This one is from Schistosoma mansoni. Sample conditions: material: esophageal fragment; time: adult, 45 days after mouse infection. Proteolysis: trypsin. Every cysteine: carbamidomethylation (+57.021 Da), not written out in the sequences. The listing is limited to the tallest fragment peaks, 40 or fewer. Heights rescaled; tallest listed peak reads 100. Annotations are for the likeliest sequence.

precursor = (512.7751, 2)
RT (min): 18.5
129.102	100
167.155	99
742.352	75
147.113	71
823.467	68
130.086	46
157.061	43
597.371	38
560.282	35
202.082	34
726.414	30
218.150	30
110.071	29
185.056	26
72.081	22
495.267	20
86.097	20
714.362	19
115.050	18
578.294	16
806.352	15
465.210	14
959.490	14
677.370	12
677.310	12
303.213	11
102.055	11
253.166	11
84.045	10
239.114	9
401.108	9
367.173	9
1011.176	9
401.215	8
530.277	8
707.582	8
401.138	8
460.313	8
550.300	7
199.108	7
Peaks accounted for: 129.102 is y1-H2O | 147.113 is y1 | 823.467 is y7 | 130.086 is y1-NH3 | 597.371 is y5 | 202.082 is b2 | 726.414 is y6 | 110.071 is immonium H | 185.056 is b2-NH3 | 72.081 is immonium V | 86.097 is immonium L/I | 578.294 is int PEHTI | 465.210 is int PEHT | 102.055 is immonium E | 84.045 is immonium E-H2O | 460.313 is y4
Peptide: SNPEHTIVK
Est. probability: 99%
Other candidates: none close
Modified residues: none
Elemental formula: C44H73N13O15
Precursor mass error: +0.7 ppm
Matched intensity: 52%
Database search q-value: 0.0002
Source protein: Putative immunoglobulin domain superfamily (Sensory guidance protein) (A0A3Q0KT09)
Residues: 346-354
Neutral mass: 1023.536 Da
Residues the ladder does not order: S1-N2, T6-V8